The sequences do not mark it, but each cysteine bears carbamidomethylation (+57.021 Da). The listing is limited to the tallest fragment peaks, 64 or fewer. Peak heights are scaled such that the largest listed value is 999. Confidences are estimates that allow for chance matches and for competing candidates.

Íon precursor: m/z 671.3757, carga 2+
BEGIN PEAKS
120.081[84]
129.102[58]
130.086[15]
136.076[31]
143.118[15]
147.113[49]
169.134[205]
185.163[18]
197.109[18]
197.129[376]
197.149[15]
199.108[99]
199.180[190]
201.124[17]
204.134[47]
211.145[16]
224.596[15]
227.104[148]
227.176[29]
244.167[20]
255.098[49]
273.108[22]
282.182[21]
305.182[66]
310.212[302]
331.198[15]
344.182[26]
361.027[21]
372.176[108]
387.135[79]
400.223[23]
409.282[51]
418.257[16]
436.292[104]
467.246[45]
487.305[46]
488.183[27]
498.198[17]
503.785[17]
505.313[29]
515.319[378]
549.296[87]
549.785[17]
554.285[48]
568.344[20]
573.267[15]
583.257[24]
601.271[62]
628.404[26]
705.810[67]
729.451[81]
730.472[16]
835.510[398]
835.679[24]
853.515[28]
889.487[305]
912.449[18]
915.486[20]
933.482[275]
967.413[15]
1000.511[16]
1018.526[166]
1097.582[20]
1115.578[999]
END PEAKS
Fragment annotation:
m/z 129.102: y(1)-H2O
m/z 130.086: y(1)-NH3
m/z 147.113: y(1)
m/z 199.108: internal PE-CO
m/z 199.180: a(2)
m/z 204.134: y(2)
m/z 211.145: internal LP
m/z 227.104: internal PE
m/z 227.176: b(2)
m/z 305.182: y(3)
m/z 387.135: internal PEC
m/z 488.183: internal PECT
m/z 515.319: y(5)
m/z 549.785: y(10)-NH3(2+)
m/z 628.404: y(6)
m/z 729.451: y(7)
m/z 889.487: y(8)
m/z 1000.511: y(9)-H2O
m/z 1018.526: y(9)
m/z 1115.578: y(10)
Best candidate: ILPECTLPLTGK - toss-up; alternatively IIPECTLPLTGK - toss-up
These differ only by I and L, which have the same mass.

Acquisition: Species in the dataset: Spodoptera frugiperda and Trichoplusia ni. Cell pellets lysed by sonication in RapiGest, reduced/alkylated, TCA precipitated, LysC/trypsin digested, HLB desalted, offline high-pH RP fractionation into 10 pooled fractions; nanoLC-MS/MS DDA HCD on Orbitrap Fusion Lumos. Proteolytic enzyme: trypsin. These are deconvoluted peaks, so an ion of higher charge, the precursor included, can appear at its 1+ m/z.